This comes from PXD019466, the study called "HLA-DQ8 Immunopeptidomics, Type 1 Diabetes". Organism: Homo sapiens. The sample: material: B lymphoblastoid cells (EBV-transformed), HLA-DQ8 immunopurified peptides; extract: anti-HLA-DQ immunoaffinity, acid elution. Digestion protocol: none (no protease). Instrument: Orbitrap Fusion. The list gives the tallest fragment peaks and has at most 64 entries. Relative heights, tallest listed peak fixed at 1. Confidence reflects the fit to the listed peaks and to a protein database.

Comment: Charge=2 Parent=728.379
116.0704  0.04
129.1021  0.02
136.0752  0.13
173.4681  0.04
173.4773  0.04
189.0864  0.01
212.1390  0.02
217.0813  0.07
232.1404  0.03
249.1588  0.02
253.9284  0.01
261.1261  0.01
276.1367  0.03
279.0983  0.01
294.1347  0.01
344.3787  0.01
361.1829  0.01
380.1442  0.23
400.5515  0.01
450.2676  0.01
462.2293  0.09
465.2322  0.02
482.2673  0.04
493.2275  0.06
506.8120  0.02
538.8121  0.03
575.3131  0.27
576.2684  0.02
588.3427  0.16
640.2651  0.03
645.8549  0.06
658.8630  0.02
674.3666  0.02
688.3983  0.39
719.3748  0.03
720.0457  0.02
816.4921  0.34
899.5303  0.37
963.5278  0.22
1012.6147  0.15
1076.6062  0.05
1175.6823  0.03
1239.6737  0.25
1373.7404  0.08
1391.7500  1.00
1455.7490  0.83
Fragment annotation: 232.1404 [y2] | 361.1829 [y3] | 462.2293 [y4] | 575.3131 [y5] | 688.3983 [y6] | 816.4921 [y7] | 963.5278 [y8] | 482.2673 [y8++] | 1076.6062 [y9] | 538.8121 [y9++] | 1239.6737 [y10] | 217.0813 [b2] | 380.1442 [b3] | 493.2275 [b4] | 640.2651 [b5] | 899.5303 [y8-CH4SO] | 450.2676 [y8-CH4SO++] | 1012.6147 [y9-CH4SO] | 506.8120 [y9-CH4SO++] | 1175.6823 [y10-CH4SO] | 576.2684 [b5-CH4SO] | 189.0864 [a2] | 465.2322 [a4] | 719.3748 [prec-H2O++] | 1455.7490 [prec] | 261.1261 [int LM[Oxidation]] | 276.1367 [int M[Oxidation]K] | 279.0983 [int DY] | 136.0752 [imm(Y)]
Top hit: TDYLM[Oxidation]KILTERG (confidence 99%)
Formula: C63H106N16O21S | Theoretical neutral mass: 1454.7439 Da | Intensity explained: 70% | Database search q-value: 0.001 | Measured neutral mass: 1454.743 Da | Order taken from the database: T1-D2, R11-G12